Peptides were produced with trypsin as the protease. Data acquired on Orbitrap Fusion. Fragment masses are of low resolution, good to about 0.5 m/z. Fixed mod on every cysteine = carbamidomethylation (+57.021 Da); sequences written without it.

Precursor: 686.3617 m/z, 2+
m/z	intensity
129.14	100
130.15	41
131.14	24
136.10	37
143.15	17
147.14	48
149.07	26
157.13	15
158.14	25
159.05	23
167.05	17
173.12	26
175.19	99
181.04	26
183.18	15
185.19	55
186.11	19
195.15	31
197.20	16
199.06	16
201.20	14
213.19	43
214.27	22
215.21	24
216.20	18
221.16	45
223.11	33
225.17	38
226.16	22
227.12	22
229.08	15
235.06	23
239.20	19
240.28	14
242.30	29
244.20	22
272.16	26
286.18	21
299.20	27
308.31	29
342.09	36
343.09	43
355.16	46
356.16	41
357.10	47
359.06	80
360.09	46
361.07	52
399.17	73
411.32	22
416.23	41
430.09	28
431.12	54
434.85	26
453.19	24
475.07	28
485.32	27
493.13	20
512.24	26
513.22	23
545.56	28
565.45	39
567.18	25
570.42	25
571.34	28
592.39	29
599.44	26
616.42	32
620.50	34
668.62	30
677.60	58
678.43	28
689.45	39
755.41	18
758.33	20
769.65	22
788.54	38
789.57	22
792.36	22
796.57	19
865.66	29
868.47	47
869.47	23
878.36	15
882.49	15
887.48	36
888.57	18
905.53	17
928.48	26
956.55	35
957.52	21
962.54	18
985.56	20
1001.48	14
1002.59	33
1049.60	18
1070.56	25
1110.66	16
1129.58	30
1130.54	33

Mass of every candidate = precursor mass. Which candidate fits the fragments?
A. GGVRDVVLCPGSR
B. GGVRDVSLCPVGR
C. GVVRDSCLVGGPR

A, GGVRDVVLCPGSR. b and y ions that find a matching peak: 14 for A, 8 for B and 8 for C.

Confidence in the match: 0.99
Fragment ions:
* 175.19 = y_1
* 416.23 = y_4
* 689.45 = y_6
* 788.54 = y_7
* 887.48 = y_8
* 1002.59 = y_9
* 485.32 = b_5
* 796.57 = b_8
* 956.55 = b_9
* 1110.66 = b_11
* 157.13 = y_1-H2O
* 158.14 = y_1-NH3
* 244.20 = y_2-H2O
* 985.56 = y_9-NH3
* 677.60 = prec-H2O++
* 789.57 = y_7 isotope
* 888.57 = y_8 isotope
* 957.52 = b_9 isotope